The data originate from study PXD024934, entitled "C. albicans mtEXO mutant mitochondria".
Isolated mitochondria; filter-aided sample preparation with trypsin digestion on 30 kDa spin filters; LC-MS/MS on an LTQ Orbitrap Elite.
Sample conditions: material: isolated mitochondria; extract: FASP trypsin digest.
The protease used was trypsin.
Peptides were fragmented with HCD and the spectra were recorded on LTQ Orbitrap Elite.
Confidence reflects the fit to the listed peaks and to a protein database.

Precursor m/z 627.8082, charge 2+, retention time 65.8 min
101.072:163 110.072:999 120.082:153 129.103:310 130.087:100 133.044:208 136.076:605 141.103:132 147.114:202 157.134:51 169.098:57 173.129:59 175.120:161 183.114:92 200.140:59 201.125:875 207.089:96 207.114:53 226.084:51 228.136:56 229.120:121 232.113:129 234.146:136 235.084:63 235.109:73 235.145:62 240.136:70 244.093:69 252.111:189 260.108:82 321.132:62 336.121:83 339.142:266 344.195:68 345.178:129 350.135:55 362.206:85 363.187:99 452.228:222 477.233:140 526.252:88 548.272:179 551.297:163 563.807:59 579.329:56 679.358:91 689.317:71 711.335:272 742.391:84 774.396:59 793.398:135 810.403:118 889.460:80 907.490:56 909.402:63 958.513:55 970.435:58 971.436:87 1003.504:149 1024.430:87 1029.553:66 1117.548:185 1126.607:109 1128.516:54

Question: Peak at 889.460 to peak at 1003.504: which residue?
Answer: A difference of 114.044 is observed; it matches asparagine (N), residue mass 114.043.

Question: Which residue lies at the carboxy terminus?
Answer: Arginine, R.

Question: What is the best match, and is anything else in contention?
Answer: HNNFYSAFVR (confidence 99%)

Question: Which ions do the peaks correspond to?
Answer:
| m/z | ion |
|---|---|
| 110.072 | imm(H) |
| 120.082 | imm(F) |
| 136.076 | imm(Y) |
| 175.120 | y1 |
| 235.084 | b2-NH3 |
| 252.111 | b2 |
| 363.187 | y6-NH3++ |
| 579.329 | y5 |
| 742.391 | y6 |
| 889.460 | y7 |
| 1003.504 | y8 |
| 1117.548 | y9 |

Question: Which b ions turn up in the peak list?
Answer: b2.

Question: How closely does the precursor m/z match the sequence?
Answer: The expected m/z is 627.8044, making the error +6.1 ppm.

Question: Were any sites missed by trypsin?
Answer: Missed sites: 0.

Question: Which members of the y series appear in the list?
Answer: y1, y5, y6, y7, y8 and y9.